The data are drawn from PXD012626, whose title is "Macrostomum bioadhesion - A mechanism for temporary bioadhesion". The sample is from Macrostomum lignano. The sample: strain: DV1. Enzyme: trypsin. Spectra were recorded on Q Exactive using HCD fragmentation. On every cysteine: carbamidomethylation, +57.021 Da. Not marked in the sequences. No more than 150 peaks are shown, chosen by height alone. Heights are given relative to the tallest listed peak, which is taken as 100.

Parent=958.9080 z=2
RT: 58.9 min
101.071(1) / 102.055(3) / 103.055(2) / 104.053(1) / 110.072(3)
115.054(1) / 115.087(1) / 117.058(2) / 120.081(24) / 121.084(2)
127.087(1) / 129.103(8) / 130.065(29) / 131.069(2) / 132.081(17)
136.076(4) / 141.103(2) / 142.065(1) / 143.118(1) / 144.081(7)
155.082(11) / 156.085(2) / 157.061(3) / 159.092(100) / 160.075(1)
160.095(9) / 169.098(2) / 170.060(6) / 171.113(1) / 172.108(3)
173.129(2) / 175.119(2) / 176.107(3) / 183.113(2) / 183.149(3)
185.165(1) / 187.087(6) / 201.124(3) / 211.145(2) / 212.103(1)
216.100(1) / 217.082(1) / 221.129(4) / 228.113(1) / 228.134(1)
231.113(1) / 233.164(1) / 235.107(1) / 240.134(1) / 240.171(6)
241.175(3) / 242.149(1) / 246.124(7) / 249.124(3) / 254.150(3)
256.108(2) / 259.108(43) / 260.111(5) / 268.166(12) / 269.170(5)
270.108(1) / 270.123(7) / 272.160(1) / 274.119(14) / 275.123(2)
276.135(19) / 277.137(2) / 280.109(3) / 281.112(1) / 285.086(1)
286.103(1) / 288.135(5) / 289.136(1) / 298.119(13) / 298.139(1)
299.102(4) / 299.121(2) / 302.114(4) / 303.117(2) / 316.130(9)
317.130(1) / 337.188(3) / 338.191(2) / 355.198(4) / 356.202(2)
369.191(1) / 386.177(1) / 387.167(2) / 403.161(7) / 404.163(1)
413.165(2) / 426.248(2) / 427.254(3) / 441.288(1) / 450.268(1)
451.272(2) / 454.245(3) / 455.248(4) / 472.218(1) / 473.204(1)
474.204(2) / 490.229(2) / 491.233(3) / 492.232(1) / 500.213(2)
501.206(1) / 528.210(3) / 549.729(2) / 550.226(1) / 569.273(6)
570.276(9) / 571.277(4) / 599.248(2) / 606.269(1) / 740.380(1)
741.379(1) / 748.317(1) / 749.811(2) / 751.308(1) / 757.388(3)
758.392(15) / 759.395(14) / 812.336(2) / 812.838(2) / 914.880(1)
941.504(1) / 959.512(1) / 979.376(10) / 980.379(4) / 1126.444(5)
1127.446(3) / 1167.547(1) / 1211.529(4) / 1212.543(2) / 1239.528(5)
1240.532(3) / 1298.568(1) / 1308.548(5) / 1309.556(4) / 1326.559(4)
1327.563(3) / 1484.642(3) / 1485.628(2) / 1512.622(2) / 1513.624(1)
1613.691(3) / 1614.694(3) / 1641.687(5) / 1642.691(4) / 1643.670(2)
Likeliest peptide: FTDDDRNDFLSWEWA, 95%
Mods: none | Chemical formula: C87H113N21O29 | Error: +0.1 ppm | Matched intensity: 37% | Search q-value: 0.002
Ion assignments: 159.092 [immonium W], 120.081 [immonium F], 276.135 [y2], 979.376 [b8], 160.095 [immonium W M+1], 403.161 [int. SWE], 1641.687 [b13], 1239.528 [b10], 1126.444 [b9], 1308.548 [b11-H2O], 1642.691 [b13 M+1], 980.379 [b8 M+1], 1211.529 [a10], 221.129 [a2], 1326.559 [b11], 1309.556 [b11-H2O M+1], 1240.532 [b10 M+1], 249.124 [b2], 1613.691 [a13], 1614.694 [a13 M+1], 1327.563 [b11 M+1], 102.055 [immonium E], 1127.446 [b9 M+1], 387.167 [y3-H2O], 490.229 [int. NDFL], 121.084 [immonium F M+1], 812.838 [b13-NH3++], 277.137 [y2 M+1], 812.336 [b13-H2O++], 748.317 [b12-NH3++], 501.206 [int. DDRN], 404.163 [int. SWE M+1], 231.113 [b2-H2O], 386.177 [int. DRN], 1298.568 [a11]